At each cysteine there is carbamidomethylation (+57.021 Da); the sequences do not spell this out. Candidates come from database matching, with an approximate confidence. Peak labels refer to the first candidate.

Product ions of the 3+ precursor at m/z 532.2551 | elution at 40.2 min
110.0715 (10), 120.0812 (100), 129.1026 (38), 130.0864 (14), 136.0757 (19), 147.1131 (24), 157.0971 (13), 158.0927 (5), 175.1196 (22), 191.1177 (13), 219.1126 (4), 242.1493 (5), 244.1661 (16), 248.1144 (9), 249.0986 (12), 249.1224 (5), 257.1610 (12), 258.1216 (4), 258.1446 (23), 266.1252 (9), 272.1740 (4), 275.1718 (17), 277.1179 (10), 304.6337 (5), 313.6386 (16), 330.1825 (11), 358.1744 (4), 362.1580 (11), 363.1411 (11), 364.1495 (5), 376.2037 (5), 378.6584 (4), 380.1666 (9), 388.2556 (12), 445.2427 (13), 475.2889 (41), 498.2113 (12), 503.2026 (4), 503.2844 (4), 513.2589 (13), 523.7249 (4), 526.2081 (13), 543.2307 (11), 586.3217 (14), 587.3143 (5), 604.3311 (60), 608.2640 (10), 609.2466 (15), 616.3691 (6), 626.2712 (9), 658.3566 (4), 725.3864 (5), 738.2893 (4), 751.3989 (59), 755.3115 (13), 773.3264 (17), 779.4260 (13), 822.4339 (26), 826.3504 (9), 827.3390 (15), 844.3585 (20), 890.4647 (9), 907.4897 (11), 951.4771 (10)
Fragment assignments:
147.1131: y1
275.1718: y2
388.2556: y3
475.2889: y4
604.3311: y5
751.3989: y6
376.2037: y6++
822.4339: y7
951.4771: y8
266.1252: b2
380.1666: b3
543.2307: b4
773.3264: b6
844.3585: b7
129.1026: y1-H2O
130.0864: y1-NH3
257.1610: y2-H2O
258.1446: y2-NH3
586.3217: y5-H2O
248.1144: b2-H2O
249.0986: b2-NH3
362.1580: b3-H2O
363.1411: b3-NH3
526.2081: b4-NH3
626.2712: b5-H2O
313.6386: b5-H2O++
755.3115: b6-H2O
826.3504: b7-H2O
827.3390: b7-NH3
191.1177: int(AF-CO)
219.1126: int(AF)
242.1493: int(LQ)
249.1224: int(FE-CO)
277.1179: int(FE)
364.1495: int(FES)
110.0715: imm(H)
120.0812: imm(F)
136.0757: imm(Y)
Plausible peptides:
* QHNYTEAFESLQK	99%
Chemical formula: C70H103N19O24; Share of listed intensity explained: 76%; Backbone bonds with an ion: 11 of 12; Source protein: Muskelin (MKLN1, Q9UL63)

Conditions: This sample is of Homo sapiens origin. The protease here was trypsin. Ion dissociation was performed by HCD.